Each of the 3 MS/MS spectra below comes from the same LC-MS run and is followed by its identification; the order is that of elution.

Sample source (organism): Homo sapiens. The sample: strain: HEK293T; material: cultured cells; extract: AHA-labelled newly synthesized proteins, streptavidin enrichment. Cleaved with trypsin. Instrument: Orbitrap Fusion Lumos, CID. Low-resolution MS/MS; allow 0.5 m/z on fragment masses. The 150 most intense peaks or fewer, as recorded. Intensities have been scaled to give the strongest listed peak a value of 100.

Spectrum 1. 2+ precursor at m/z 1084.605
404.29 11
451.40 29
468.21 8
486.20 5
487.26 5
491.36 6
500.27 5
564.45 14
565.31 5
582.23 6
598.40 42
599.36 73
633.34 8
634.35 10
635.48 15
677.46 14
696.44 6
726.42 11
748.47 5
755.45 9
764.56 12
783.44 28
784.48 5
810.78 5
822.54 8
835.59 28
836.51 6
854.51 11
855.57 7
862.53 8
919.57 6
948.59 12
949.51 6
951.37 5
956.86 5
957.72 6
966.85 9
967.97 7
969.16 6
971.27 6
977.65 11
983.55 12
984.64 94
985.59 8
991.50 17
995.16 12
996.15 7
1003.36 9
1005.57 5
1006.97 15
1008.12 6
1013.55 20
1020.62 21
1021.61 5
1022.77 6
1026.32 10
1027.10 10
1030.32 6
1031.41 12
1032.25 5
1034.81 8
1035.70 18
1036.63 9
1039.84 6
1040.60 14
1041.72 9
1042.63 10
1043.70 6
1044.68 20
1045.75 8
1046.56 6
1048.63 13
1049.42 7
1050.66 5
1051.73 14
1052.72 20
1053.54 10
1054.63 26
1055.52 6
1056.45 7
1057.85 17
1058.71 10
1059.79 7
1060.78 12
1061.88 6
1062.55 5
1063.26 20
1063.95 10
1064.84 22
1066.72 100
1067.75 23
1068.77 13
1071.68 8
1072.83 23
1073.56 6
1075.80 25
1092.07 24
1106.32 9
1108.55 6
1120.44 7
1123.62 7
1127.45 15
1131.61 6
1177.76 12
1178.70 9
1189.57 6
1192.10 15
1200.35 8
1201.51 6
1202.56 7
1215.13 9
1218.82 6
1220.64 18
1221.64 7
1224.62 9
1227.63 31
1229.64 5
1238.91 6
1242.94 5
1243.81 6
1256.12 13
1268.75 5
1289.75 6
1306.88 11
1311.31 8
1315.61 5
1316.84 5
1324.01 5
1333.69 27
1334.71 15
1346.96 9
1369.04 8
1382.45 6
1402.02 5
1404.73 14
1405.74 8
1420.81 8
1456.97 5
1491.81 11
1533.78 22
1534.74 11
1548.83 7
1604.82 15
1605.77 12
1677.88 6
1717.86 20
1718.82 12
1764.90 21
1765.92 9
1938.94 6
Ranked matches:
  (tmtpro)-VSGEANETQIAEALK(tmtpro) 99%
Explained intensity: 27%
Bond coverage: 12 of 14
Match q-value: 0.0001
Fragment matches: 451.40 y1 +K(tmtpro), 564.45 y2 +L, 635.48 y3 +A, 764.56 y4 +E, 835.59 y5 +A, 948.59 y6 +I, 1177.76 y8 +TQ, 1306.88 y9 +E, 1420.81 y10 +N, 1491.81 y11 +A, 1677.88 y13 +GE, 1764.90 y14 +S, 404.29 b1 +(tmtpro)-V, 491.36 b2 +S, 677.46 b4 +GE, 748.47 b5 +A, 862.53 b6 +N, 991.50 b7 +E, 1220.64 b9 +TQ, 1333.69 b10 +I, 1404.73 b11 +A, 1533.78 b12 +E, 1604.82 b13 +A, 1717.86 b14 +L, 1289.75 y9-NH3, 1202.56 b9-H2O, 1315.61 b10-H2O, 1075.80 precursor-H2O++, 565.31 y2 isotope, 836.51 y5 isotope, 949.51 y6 isotope, 1178.70 y8 isotope, 1221.64 b9 isotope, 1334.71 b10 isotope, 1405.74 b11 isotope, 1534.74 b12 isotope, 1605.77 b13 isotope, 1718.82 b14 isotope, 1765.92 y14 isotope

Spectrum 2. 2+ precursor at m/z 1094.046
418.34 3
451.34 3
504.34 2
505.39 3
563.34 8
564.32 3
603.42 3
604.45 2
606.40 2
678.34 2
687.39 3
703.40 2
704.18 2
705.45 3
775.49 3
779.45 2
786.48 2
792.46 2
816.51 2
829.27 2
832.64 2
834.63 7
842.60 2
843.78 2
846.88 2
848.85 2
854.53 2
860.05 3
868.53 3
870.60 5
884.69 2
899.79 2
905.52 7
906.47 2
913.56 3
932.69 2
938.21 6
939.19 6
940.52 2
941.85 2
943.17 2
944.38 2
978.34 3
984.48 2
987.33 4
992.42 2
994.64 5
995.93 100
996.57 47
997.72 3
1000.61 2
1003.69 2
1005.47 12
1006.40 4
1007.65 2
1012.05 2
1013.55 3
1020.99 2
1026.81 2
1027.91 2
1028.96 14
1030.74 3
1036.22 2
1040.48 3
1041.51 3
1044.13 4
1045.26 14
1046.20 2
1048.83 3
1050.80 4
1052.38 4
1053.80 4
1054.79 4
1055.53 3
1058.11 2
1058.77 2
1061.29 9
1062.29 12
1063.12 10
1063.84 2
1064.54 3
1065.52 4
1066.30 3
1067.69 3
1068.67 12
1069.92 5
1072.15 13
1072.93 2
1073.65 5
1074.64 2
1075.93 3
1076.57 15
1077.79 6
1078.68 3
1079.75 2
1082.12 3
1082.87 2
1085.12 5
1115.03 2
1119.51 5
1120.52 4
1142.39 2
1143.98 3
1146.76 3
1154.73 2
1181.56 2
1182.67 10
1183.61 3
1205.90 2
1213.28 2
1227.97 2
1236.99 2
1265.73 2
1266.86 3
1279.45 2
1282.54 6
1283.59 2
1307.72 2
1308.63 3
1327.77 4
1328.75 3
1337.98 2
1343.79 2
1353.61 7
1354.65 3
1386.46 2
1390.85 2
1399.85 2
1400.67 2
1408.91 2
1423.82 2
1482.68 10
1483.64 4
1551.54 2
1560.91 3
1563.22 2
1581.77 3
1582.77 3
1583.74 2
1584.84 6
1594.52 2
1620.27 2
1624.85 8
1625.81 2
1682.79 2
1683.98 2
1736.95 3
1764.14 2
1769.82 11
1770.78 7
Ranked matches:
  (tmtpro)-LSTVEAYNPETDTWTR 99%
Explained intensity: 24%
Bond coverage: 11 of 15
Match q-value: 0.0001
Fragment matches: 563.34 y4, 678.34 y5 +D, 779.45 y6 +T, 1005.47 y8 +PE, 1119.51 y9 +N, 1282.54 y10 +Y, 1353.61 y11 +A, 1482.68 y12 +E, 1581.77 y13 +V, 1682.79 y14 +T, 1769.82 y15 +S, 418.34 b1 +(tmtpro)-L, 505.39 b2 +S, 606.40 b3 +T, 705.45 b4 +V, 834.63 b5 +E, 905.52 b6 +A, 1068.67 b7 +Y, 1182.67 b8 +N, 1624.85 b12, 687.39 b4-H2O, 564.32 y4 isotope, 906.47 b6 isotope, 1006.40 y8 isotope, 1120.52 y9 isotope, 1183.61 b8 isotope, 1283.59 y10 isotope, 1354.65 y11 isotope, 1483.64 y12 isotope, 1582.77 y13 isotope, 1625.81 b12 isotope, 1683.98 y14 isotope, 1770.78 y15 isotope

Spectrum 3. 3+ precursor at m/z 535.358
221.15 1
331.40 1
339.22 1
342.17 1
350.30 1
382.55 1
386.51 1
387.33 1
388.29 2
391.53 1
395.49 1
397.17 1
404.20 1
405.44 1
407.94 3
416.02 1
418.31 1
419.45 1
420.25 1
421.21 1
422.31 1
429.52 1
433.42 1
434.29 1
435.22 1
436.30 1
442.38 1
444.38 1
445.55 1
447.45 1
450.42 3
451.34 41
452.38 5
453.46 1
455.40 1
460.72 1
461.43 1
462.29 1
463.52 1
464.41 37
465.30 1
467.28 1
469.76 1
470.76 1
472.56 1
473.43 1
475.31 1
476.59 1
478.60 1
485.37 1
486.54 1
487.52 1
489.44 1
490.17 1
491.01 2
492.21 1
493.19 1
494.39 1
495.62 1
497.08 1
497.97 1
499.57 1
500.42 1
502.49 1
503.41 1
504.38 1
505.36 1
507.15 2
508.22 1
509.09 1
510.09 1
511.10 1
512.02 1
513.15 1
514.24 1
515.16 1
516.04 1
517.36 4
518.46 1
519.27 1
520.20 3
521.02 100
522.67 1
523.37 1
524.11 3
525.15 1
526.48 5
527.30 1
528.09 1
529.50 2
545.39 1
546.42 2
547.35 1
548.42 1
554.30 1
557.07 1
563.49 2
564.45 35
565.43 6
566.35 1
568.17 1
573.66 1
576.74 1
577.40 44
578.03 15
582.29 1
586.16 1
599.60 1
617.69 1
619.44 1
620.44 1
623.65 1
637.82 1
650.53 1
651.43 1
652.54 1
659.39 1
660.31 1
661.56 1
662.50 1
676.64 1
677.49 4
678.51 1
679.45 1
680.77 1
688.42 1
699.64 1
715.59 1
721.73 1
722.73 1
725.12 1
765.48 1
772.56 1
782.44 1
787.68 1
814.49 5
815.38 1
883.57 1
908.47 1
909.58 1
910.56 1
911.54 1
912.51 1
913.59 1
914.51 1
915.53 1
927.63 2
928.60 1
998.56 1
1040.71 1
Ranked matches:
  (tmtpro)-IPALDLLIK(tmtpro) 99%
Explained intensity: 71%
Bond coverage: 4 of 8
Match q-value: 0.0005
Fragment matches: 451.34 y1 +K(tmtpro), 564.45 y2 +I, 677.49 y3 +L, 814.49 b5, 407.94 b5++, 464.41 b6++ +L, 521.02 b7++ +L, 577.40 b8++ +I, 529.50 precursor-H2O+++, 452.38 y1 isotope, 565.43 y2 isotope, 678.51 y3 isotope, 815.38 b5 isotope